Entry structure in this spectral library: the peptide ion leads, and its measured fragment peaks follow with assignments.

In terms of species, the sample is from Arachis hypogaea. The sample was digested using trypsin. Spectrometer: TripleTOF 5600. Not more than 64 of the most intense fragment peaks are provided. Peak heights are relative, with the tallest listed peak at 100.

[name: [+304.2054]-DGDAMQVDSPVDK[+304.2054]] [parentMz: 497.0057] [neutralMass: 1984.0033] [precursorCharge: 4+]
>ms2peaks
(110.073,96)
(138.039,48)
(140.055,27)
(141.100,56)
(143.104,40)
(145.106,40)
(158.091,23)
(159.107,29)
(160.091,23)
(163.104,25)
(175.120,23)
(183.110,29)
(201.184,100)
(203.185,31)
(215.115,29)
(219.201,52)
(221.194,27)
(301.193,23)
(301.698,37)
(305.207,14)
(305.208,58) (intact tag)
(312.151,16)
(322.235,13)
(323.224,17)
(337.221,18)
(351.212,15)
(369.256,15)
(375.237,12)
(376.247,29)
(379.724,19)
(388.260,14)
(397.217,12)
(404.281,29)
(418.291,20)
(419.250,13)
(420.232,21) (b(1))
(434.257,27)
(451.298,25)
(451.312,36) (y(1))
(451.328,35)
(474.293,20)
(476.269,18)
(477.256,20) (b(2))
(493.273,15)
(548.304,36)
(564.405,22)
(565.329,13)
(566.341,49) (y(2))
(566.362,31)
(573.360,12)
(591.291,17)
(592.279,68) (b(3))
(592.315,35)
(635.335,21)
(647.402,16) (y(3)-H2O)
(663.296,27)
(663.321,56) (b(4))
(663.359,21)
(665.423,17) (y(3))
(676.371,20)
(752.403,13)
(758.444,18)
(794.368,21) (b(5))
(862.450,13)
//
Confidence in the match: near certain

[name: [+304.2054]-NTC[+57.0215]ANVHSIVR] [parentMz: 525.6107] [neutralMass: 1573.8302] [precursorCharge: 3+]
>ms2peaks
(110.072,83) (imm(H))
(136.078,48)
(141.095,27)
(143.100,27)
(145.106,50)
(161.114,25)
(162.095,27)
(163.105,31)
(175.118,55) (y(1))
(201.183,100)
(203.185,29)
(219.193,57)
(221.196,23)
(305.210,33) (intact tag)
(305.217,27)
(323.215,19)
(323.228,23)
(346.121,14)
(362.232,10)
(364.241,12)
(374.228,14)
(376.257,10)
(387.275,13) (y(3))
(406.260,11)
(419.242,17)
(419.258,26) (b(1))
(420.210,12)
(420.253,19)
(425.237,11)
(433.263,11)
(434.252,27)
(451.313,35)
(474.303,44) (y(4))
(476.294,20)
(484.292,11)
(502.288,16) (b(2)-H2O)
(505.320,10)
(508.338,21)
(518.224,11)
(520.293,14)
(531.279,11)
(536.309,20)
(569.326,10)
(572.336,17)
(576.339,10)
(589.332,13)
(607.399,10)
(611.355,14) (y(5))
(611.372,19)
(611.388,14)
(612.365,14)
(637.395,10)
(680.322,15) (b(3))
(681.353,11)
(693.424,15)
(749.419,11)
(751.385,28) (b(4))
(824.472,20) (y(7))
(860.407,10)
(865.410,36) (b(5))
(895.511,16) (y(8))
(964.504,11)
(1049.494,10)
(1061.517,11)
//
Confidence in the match: near certain